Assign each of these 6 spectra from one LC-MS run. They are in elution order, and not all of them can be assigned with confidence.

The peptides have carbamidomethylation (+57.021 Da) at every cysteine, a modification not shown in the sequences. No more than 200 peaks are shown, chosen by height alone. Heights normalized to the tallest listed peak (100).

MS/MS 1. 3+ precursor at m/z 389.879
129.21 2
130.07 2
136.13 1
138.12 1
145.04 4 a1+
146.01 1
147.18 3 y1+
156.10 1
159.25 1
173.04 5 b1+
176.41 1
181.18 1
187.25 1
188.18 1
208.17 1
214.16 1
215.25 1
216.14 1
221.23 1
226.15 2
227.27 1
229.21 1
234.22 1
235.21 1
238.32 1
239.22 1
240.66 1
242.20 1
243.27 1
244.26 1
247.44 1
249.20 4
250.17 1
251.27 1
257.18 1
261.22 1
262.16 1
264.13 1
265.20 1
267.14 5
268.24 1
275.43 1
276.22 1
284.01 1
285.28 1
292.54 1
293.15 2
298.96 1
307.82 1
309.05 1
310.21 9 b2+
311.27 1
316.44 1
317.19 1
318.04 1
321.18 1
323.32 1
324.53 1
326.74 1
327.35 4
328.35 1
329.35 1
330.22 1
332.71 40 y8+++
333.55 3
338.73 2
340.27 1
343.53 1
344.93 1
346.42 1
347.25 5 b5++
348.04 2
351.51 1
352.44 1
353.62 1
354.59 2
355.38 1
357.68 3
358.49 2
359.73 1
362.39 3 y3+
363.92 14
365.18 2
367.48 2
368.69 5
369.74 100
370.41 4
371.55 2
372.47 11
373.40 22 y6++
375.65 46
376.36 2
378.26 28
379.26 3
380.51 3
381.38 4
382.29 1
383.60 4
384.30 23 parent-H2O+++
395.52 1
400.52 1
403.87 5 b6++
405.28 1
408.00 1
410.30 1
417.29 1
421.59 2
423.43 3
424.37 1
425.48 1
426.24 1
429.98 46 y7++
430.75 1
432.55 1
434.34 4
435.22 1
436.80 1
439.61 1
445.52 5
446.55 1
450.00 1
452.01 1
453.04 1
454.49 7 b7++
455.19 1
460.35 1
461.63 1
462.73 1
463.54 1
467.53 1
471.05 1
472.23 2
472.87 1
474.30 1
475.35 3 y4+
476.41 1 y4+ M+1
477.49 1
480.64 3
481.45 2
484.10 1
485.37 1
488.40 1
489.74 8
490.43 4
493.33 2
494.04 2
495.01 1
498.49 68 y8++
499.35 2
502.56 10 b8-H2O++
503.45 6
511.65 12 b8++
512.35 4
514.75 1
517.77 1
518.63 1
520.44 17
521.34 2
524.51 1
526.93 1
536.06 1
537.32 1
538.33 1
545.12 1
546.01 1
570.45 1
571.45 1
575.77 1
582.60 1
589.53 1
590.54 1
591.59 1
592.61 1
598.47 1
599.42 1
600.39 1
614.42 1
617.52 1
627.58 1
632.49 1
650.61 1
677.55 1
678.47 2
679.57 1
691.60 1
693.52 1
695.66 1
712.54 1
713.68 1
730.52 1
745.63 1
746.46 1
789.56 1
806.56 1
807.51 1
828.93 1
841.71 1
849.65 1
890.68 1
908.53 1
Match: (+43.01)-EHINRITNK - 0.85
Chemical formula: C48H82N18O16
Intensity explained: 39%
Order not shown by the fragments: N4-R5

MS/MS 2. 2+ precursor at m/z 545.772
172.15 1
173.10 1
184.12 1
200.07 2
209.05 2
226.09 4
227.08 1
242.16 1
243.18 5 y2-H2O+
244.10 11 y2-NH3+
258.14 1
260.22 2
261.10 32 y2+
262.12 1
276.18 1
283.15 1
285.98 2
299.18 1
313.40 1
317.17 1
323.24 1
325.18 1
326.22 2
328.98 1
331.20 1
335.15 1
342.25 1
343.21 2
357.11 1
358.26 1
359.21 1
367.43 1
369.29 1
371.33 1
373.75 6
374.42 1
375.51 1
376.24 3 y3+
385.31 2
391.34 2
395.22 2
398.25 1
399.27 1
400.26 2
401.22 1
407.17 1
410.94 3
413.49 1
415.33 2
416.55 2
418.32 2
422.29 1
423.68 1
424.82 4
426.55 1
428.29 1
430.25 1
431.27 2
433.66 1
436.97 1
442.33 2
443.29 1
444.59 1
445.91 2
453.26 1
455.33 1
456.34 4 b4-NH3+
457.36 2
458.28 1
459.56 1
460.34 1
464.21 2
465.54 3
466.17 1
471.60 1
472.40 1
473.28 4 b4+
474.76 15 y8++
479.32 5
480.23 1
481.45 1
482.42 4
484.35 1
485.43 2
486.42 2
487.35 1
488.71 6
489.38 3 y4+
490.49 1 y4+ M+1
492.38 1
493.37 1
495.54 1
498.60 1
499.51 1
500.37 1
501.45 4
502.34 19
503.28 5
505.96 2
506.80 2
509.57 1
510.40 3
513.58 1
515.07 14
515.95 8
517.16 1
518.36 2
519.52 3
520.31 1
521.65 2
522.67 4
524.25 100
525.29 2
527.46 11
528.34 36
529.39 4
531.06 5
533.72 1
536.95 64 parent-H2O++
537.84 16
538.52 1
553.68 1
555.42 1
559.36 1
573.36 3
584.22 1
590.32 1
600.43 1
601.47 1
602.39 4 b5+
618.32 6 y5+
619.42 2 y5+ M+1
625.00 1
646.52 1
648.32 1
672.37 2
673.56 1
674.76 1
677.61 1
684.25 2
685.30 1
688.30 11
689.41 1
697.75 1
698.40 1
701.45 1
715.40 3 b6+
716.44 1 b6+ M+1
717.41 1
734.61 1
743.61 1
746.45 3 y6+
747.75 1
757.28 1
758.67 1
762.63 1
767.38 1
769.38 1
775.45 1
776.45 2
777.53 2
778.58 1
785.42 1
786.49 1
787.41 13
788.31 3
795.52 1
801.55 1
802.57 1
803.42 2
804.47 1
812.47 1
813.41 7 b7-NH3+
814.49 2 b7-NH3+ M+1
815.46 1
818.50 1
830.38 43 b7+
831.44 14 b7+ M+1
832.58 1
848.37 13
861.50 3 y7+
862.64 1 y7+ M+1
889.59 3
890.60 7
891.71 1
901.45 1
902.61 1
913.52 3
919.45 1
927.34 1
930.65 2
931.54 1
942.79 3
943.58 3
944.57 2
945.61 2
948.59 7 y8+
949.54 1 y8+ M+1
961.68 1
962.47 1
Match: (+43.01)-VSDKEIDNK - 0.90
Chemical formula: C44H75N13O19
Intensity explained: 32%
Order not shown by the fragments: N8-K9

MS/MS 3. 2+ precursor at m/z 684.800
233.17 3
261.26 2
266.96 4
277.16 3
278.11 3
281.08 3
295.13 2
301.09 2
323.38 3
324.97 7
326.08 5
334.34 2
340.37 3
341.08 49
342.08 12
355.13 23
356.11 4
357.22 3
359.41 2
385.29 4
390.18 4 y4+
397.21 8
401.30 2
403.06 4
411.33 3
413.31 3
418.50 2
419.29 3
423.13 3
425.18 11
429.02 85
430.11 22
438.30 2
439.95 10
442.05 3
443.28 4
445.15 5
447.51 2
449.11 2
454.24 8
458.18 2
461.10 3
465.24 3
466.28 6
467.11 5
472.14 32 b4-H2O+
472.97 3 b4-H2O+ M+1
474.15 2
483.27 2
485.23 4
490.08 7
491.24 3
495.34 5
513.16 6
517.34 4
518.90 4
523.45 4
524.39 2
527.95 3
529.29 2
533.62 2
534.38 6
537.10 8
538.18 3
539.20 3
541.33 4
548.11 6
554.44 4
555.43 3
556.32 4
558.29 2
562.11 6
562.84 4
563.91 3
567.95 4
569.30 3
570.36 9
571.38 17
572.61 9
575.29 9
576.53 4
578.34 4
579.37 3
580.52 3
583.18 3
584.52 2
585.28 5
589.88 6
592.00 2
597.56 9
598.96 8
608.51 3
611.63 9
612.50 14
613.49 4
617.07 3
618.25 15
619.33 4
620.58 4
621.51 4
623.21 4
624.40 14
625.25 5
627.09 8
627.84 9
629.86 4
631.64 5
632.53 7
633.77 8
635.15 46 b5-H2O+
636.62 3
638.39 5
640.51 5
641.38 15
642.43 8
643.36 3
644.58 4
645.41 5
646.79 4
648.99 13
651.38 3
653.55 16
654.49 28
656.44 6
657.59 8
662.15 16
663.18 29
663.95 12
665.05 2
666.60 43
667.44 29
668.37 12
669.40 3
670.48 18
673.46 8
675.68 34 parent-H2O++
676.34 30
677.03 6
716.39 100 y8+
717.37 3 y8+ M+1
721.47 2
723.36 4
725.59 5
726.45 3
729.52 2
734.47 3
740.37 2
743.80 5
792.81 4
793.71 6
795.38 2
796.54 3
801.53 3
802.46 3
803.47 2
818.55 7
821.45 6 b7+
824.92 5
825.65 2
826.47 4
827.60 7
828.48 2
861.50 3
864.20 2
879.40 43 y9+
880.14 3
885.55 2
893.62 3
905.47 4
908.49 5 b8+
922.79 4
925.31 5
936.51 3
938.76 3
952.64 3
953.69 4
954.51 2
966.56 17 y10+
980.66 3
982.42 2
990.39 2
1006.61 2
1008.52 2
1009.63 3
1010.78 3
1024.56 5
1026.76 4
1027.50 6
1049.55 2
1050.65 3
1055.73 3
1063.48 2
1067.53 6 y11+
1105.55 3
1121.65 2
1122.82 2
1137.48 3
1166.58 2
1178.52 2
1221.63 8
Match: (+43.01)-EETSYPASAAGDK - 0.70

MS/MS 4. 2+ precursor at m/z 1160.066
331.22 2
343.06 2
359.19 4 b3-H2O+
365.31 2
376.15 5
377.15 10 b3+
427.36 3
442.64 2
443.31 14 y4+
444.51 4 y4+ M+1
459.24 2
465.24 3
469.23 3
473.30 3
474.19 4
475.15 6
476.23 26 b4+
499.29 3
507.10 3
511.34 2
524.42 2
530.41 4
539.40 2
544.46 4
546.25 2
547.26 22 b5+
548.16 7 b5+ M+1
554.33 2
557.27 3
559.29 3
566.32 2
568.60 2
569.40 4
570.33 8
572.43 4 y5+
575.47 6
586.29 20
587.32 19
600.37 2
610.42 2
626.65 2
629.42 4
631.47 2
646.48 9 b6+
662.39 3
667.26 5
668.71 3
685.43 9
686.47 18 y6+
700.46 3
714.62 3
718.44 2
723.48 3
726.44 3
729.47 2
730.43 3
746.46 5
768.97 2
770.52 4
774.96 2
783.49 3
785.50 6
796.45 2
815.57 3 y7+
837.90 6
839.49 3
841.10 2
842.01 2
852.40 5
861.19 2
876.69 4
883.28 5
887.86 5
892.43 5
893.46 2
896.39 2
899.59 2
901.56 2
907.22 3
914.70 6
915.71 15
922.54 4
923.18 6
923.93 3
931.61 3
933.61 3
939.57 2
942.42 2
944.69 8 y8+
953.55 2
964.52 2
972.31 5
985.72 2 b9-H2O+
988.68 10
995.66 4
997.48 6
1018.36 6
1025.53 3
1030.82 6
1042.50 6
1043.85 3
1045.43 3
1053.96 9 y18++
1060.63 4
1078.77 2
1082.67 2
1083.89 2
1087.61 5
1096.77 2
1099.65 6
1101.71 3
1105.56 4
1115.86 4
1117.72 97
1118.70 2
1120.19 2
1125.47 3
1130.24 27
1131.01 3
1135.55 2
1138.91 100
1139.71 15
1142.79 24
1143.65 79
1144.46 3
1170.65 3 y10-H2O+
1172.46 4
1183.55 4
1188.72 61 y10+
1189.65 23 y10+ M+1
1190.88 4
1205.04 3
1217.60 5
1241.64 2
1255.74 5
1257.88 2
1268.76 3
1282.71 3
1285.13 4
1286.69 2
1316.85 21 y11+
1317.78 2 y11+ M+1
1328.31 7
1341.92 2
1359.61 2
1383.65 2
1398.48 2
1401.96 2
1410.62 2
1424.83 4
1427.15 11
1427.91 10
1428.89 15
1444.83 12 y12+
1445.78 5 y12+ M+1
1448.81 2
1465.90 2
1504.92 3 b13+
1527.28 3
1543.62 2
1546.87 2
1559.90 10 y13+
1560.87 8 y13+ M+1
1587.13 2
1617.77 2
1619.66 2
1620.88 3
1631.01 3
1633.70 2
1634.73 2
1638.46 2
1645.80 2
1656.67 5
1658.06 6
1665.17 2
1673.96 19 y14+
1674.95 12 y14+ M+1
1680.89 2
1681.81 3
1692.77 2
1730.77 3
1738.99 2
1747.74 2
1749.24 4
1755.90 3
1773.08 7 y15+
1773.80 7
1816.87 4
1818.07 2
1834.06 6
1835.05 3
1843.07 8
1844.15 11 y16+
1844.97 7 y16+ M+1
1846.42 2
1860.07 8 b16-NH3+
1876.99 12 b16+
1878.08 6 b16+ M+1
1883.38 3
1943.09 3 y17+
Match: (+43.01)-GIYVAVNDQKPFEENEPAQK - 0.80

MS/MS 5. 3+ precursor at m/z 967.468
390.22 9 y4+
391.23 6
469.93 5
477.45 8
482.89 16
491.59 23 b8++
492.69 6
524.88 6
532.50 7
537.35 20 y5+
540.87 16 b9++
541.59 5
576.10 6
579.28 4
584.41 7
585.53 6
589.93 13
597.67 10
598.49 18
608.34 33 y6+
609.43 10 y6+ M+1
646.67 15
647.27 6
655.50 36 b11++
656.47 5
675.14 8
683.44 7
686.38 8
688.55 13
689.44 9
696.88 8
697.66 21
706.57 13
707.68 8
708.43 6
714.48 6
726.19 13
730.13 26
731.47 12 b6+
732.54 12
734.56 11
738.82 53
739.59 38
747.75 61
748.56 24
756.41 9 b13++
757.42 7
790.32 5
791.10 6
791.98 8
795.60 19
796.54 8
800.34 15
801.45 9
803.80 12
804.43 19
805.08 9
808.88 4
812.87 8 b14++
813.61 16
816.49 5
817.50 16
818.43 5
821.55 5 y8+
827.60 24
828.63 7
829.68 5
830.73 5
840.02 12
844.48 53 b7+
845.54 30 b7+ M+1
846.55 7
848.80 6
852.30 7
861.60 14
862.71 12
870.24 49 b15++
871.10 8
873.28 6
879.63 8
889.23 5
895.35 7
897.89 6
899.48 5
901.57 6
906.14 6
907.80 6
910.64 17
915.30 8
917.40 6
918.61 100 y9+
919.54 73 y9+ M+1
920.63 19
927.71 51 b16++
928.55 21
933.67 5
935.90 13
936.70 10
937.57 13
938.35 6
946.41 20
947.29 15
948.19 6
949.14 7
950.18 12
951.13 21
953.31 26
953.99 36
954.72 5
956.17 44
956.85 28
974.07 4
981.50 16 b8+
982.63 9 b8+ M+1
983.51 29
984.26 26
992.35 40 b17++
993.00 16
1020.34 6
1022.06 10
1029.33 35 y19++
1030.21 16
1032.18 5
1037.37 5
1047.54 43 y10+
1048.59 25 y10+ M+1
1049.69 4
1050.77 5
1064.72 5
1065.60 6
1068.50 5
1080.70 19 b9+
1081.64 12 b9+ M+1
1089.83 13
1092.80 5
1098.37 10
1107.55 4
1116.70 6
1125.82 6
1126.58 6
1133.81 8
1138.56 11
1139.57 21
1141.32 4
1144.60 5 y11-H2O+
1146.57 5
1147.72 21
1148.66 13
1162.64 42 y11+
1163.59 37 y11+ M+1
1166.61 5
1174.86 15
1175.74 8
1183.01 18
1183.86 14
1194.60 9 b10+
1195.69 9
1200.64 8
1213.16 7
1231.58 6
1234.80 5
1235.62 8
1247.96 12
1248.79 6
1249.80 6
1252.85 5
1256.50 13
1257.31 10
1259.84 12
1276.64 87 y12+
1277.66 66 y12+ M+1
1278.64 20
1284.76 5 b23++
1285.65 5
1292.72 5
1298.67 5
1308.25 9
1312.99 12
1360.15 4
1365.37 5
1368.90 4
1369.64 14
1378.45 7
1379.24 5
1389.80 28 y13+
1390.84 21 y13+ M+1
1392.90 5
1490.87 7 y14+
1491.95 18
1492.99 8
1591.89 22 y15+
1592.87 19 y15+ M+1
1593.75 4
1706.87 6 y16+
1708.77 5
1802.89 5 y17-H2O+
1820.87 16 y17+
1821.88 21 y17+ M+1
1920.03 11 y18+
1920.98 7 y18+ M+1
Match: (+43.01)-RIETGMIHVNDTTINDEPNVAFGGEK - 0.50

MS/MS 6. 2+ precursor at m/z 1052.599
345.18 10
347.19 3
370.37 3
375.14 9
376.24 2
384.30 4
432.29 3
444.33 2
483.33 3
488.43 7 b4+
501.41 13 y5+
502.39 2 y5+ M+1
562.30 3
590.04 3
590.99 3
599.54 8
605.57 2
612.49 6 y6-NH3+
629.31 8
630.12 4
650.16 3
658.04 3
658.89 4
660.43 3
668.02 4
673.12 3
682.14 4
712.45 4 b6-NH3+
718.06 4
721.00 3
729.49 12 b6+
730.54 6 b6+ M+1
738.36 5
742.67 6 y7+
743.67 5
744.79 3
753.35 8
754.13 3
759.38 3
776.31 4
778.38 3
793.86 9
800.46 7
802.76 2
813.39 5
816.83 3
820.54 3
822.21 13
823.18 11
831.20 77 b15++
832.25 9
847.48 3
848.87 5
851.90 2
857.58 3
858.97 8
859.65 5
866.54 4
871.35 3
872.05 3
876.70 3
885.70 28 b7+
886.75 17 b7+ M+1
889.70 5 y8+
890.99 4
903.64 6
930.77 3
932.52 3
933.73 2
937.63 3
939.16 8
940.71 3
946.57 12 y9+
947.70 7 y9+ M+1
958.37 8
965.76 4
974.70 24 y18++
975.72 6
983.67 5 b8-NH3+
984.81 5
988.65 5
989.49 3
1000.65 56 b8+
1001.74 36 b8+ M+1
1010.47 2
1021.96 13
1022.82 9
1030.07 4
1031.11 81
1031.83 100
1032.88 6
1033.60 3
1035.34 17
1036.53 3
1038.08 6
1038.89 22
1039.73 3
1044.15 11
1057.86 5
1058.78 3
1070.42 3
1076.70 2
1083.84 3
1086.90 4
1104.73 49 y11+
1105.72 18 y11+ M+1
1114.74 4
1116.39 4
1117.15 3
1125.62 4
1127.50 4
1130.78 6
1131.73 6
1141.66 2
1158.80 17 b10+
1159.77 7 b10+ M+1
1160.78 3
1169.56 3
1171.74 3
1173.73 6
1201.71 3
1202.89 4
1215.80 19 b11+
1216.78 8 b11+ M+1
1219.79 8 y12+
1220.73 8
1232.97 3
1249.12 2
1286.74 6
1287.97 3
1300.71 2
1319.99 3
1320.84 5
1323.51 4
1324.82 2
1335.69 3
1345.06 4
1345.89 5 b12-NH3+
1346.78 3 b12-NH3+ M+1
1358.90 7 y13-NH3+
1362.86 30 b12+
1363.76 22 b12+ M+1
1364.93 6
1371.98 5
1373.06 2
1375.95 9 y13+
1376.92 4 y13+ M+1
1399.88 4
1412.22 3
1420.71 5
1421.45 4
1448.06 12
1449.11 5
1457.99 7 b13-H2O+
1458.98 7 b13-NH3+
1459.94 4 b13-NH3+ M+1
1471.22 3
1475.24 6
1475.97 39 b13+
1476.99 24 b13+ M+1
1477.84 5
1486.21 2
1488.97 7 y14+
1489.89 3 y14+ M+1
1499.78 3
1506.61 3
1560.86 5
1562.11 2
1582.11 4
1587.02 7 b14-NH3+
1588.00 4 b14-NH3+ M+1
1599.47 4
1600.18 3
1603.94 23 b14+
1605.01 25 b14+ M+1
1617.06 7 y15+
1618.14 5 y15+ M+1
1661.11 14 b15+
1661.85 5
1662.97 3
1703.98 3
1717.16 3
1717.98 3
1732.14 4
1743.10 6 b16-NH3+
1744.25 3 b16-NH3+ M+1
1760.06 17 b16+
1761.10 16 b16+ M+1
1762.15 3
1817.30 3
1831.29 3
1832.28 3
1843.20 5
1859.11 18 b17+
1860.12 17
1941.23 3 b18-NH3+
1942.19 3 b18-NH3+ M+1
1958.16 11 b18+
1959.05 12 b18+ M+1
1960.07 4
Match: (+43.01)-IAFLQLRDGTGFIQGVVVK - 0.75

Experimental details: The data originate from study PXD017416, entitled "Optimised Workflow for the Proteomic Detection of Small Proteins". The sample originates from Bacillus subtilis subsp. subtilis str. 168. It compares small protein enrichment on small-pore solid phase material, alternative proteases to trypsin (Lys-C, Arg-C, chymotrypsin) and a proteogenomic search database, and applies the protocol to cells grown under 14 conditions. Sample conditions: strain: 168 trp+; material: cells; extract: Lys-C digest; method: LTQ Orbitrap Elite, CID. The enzyme used for digestion was trypsin. The spectra were recorded with CID fragmentation. Fragments were measured at unit resolution, so match them within 0.5 m/z.